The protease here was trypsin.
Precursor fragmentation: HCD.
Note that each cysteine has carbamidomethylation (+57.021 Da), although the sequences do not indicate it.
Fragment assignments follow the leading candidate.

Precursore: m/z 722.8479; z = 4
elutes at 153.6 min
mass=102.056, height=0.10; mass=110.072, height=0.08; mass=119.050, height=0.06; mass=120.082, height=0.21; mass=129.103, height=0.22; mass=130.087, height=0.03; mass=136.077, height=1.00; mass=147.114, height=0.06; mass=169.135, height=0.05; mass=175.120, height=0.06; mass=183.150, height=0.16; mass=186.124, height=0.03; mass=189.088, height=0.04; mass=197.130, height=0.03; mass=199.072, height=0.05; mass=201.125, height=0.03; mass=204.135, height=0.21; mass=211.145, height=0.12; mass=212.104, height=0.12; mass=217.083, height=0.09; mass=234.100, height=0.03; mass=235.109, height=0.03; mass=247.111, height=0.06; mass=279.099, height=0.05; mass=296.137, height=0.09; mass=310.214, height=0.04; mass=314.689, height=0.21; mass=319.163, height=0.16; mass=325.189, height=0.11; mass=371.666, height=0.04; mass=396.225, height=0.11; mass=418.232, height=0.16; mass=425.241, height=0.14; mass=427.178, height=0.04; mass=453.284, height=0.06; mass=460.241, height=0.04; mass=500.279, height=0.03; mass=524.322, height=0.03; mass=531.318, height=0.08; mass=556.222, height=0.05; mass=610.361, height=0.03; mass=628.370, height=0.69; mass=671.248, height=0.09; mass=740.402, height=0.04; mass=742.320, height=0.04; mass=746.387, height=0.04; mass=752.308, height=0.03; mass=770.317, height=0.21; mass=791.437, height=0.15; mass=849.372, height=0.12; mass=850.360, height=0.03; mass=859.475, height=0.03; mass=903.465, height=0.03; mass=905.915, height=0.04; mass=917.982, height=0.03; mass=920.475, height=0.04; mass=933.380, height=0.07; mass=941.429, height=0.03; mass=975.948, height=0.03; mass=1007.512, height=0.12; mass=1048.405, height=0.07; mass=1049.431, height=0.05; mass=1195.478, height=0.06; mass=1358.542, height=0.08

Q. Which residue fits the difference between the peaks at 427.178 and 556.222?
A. Gap of 129.044 observed, consistent with residue mass 129.043 for glutamate (E).

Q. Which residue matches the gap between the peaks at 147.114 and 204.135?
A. The peaks are 57.021 apart, matching glycine (G) with residue mass 57.021.

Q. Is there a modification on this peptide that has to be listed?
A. Yes, list deamidation on N6.

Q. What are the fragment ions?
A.
102.056	imm E
110.072	imm H
120.082	imm F
129.103	y1-H2O
130.087	y1-NH3
136.077	imm Y
147.114	y1
183.150	internal PI-CO
186.124	y2-H2O
189.088	internal SE-CO
199.072	internal SE-H2O
204.135	y2
211.145	internal PI
212.104	internal PN
217.083	internal SE
279.099	internal YD
296.137	b3
310.214	internal PIV
314.689	y6²⁺
319.163	y3
325.189	internal PNL
396.225	y7²⁺
418.232	y4
425.241	internal PIVD
427.178	b4
453.284	internal KPNL
531.318	y5
556.222	b5
610.361	y6-H2O
628.370	y6
671.248	b6
742.320	a7
752.308	b7-H2O
770.317	b7
791.437	y7
849.372	b14²⁺
905.915	b15²⁺
920.475	y8
933.380	b8
941.429	b16²⁺
975.948	b17-H2O²⁺
1007.512	y9
1048.405	b9
1195.478	b10
1358.542	b11

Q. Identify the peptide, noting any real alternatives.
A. GTHMEN(deam)VYDFYKPNLASEYPIVDGK
Certainty: 99%
Lower-ranked matches: nothing close

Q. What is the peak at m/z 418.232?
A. The identity of the m/z 418.232 peak is y4: the last 4 residues (VDGK), charge 1+.